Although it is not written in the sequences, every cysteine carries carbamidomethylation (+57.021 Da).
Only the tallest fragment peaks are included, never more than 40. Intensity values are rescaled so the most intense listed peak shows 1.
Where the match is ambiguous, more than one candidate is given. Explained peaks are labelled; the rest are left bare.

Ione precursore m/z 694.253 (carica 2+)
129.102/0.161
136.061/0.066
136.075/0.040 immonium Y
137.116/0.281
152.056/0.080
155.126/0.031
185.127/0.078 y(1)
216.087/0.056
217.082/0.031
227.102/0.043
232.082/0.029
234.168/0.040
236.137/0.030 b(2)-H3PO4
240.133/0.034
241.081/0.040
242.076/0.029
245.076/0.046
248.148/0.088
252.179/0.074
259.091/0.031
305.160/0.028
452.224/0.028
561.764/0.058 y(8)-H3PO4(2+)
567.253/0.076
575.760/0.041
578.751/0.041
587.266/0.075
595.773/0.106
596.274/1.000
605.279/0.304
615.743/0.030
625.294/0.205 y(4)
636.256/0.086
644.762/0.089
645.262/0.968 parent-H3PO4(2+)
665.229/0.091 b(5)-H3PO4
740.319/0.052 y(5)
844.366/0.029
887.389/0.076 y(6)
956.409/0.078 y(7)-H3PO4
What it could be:
1. S(ph)R(+10)S(ph)FDYNYR(+10) (prob. 99%)
Mods: phosphorylation on S1, a heavy SILAC label on R2, phosphorylation on S3 and a heavy SILAC label on R9
Theoretical neutral mass: 1386.4910 Da
Bond coverage: 4 of 8
Protein match: Serine/arginine-rich splicing factor 10 (SRSF10, O75494)
Organism: Homo sapiens

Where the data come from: Organism: Homo sapiens. Source instrument: Orbitrap Fusion.